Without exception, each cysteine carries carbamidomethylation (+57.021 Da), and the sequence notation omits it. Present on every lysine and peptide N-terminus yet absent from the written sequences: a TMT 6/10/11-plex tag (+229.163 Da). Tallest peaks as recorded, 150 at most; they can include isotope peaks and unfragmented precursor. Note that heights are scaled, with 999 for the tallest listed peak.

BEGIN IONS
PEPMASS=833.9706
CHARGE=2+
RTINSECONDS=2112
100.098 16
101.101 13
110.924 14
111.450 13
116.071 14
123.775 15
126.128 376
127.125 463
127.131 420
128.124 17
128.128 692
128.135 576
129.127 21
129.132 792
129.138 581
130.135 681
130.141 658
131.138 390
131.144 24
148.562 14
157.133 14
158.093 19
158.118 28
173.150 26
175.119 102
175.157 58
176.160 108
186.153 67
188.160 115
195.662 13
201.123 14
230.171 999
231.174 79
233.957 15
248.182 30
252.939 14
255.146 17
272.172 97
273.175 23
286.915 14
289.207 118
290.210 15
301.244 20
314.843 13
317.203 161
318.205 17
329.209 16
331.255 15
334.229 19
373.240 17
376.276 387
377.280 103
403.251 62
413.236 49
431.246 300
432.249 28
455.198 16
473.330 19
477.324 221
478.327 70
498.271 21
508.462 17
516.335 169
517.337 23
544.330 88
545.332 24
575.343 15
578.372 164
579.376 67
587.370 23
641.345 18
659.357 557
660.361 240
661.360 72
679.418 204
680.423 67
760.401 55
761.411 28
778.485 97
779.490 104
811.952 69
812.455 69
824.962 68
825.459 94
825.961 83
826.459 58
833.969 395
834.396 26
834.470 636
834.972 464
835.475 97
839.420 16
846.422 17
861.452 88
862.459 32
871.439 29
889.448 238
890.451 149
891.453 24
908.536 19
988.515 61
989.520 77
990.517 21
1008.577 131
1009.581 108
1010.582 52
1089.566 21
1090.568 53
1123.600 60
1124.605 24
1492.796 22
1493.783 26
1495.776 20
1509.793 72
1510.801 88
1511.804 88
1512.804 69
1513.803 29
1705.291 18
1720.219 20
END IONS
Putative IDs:
1. SNLDTEVTTTK (confidence 0.99)
Modified residues: only the fixed ones
Formula: C65[13C]8H125N15[15N]2O26
Precursor mass error: +4.5 ppm
Explained intensity: 87%
Bonds covered: 10 of 10
Organism: Mus musculus
Neutral mass: 1665.927 Da
Ion assignments:
y1: 376.276
y2: 477.324
y3: 578.372
y4: 679.418
y5: 778.485
y7: 1008.577
y8: 1123.600
b1: 317.203
b2: 431.246
b3: 544.330
b4: 659.357
b5: 760.401
b6: 889.448
b7: 988.515
b8: 1089.566
b2-H2O: 413.236
b4-H2O: 641.345
b6-H2O: 871.439
a1: 289.207
a2: 403.251
a3: 516.335
a6: 861.452
prec-H2O^2: 824.962
prec-NH3^2: 825.459
prec^2: 833.969
int(VT): 201.123
cleaved tag: 230.171
reporter ion: 126.128
reporter ion: 127.125
reporter ion: 127.131
reporter ion: 128.124
reporter ion: 128.128
reporter ion: 128.135
reporter ion: 129.127
reporter ion: 129.132
reporter ion: 129.138
reporter ion: 130.135
reporter ion: 130.141
reporter ion: 131.138
reporter ion: 131.144
cleaved tag iso1: 231.174
a1 iso1: 290.210
b1 iso1: 318.205
y1 iso1: 377.280
b2 iso1: 432.249
y2 iso1: 478.327
a3 iso1: 517.337
b3 iso1: 545.332
y3 iso1: 579.376
b4 iso1: 660.361
b4 iso2: 661.360
y4 iso1: 680.423
b5 iso1: 761.411
prec-NH3^2 iso1: 825.961
prec-NH3^2 iso2: 826.459
prec^2 iso1: 834.470
prec^2 iso2: 834.972
prec^2 iso3: 835.475
a6 iso1: 862.459
b6 iso1: 890.451
b6 iso2: 891.453
y7 iso1: 1009.581
y7 iso2: 1010.582
y8 iso1: 1124.605

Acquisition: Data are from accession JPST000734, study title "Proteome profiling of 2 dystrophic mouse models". Organism of origin: Mus musculus. Experimental condition: strain: C57BL/6 background; material: tibialis anterior muscle; health: mixed: healthy and Duchenne muscular dystrophy models; time: 16 weeks of age; multiplexed genotypes: wild type, mdx, mdx52 (3 mice each); fraction: IEF fraction 40. Digest: trypsin. Recorded with HCD fragmentation (instrument: Q Exactive).